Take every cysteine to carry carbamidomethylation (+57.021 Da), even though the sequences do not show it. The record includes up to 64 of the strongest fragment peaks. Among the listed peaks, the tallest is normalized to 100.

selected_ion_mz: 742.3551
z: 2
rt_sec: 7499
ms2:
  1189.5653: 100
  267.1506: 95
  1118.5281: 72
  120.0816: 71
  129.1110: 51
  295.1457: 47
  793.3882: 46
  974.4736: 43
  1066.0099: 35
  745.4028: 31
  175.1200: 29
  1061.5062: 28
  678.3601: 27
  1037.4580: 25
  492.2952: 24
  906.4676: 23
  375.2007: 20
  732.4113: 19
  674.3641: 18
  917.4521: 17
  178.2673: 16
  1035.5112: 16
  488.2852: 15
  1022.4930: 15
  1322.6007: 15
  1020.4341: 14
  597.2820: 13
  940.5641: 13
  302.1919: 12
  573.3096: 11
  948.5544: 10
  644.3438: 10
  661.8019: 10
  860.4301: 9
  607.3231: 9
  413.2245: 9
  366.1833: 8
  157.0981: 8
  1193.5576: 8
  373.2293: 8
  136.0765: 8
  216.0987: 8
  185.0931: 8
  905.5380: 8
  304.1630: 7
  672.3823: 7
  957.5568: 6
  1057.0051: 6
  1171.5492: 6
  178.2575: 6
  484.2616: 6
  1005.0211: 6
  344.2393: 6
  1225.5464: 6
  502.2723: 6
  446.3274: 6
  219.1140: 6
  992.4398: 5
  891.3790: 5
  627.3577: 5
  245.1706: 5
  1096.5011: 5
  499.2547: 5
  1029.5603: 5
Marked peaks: [(120.0816, "imm(F)"), (175.1200, "y1"), (216.0987, "int AGS"), (219.1140, "int FA"), (267.1506, "a2"), (295.1457, "b2"), (304.1630, "y2"), (366.1833, "b3"), (375.2007, "y3"), (488.2852, "y4"), (674.3641, "y5"), (745.4028, "y6"), (860.4301, "y7"), (917.4521, "y8"), (974.4736, "y9"), (1061.5062, "y10"), (1118.5281, "y11"), (1171.5492, "y12-18"), (1189.5653, "y12")]
What it could be:
  FFAGSGGDAWIAER, high
Chemical formula: C68H94N18O20; Calculated monoisotopic mass: 1482.6892 Da; Cleavages seen: 12 of 13; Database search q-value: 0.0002; Measured neutral mass: 1482.696 Da

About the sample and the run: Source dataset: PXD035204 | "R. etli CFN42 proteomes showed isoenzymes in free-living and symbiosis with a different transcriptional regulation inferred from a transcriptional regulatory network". The sample was sourced from Rhizobium etli CFN 42. Sample details: strain: CFN42; material: bacteroids from root nodules; setting: symbiosis with Phaseolus vulgaris; time: 18 days post-inoculation. Enzyme used for proteolysis: trypsin. MS2 spectra: HCD, acquired on LTQ.